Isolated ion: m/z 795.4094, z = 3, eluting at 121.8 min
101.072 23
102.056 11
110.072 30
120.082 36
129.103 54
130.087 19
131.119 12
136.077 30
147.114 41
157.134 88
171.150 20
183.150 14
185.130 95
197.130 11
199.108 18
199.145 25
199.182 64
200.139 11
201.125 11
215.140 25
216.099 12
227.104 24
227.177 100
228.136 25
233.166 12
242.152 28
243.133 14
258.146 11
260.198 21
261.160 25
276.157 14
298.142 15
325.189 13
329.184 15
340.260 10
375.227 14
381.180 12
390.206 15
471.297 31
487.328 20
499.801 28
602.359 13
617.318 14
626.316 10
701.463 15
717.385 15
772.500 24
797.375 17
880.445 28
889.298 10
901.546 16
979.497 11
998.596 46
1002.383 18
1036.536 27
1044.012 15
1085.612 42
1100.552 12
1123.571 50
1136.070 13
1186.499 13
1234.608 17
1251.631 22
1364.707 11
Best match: IAINDDYHEDLSPEATINLLK
Conf.: 99%
Other contenders: none
Monoisotopic mass: 2383.1907 Da
Precursor mass error: +6.6 ppm
Share of listed intensity explained: 41%
Bond coverage: 11 of 20
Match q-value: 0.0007
Protein match: Uncharacterized protein (CAALFM_C200400CA, A0A1D8PG37)
Position in protein: 177-197
Neutral mass: 2383.206 Da
Termini: one end was not made by the enzyme
Matched peaks:
* 147.11 = y1 +K
* 260.20 = y2 +L
* 487.33 = y4 +NL
* 701.46 = y6 +TI
* 772.50 = y7 +A
* 901.55 = y8 +E
* 998.60 = y9 +P
* 499.80 = y9^2
* 1044.01 = y18^2
* 1100.55 = y19^2 +I
* 1136.07 = y20^2 +A
* 185.13 = b2 +IA
* 1186.50 = b10
* 129.10 = y1-H2O
* 130.09 = y1-NH3
* 157.13 = a2
* 298.14 = int PEA
* 329.18 = int TIN
* 626.32 = int PEATIN
* 102.06 = imm(E)
* 110.07 = imm(H)
* 136.08 = imm(Y)

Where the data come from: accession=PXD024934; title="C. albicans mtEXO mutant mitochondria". The sample was obtained from Candida albicans. Conditions of this sample: material: isolated mitochondria; extract: FASP trypsin digest. Proteins were cut into peptides with trypsin. Recorded with HCD fragmentation (instrument: LTQ Orbitrap Elite).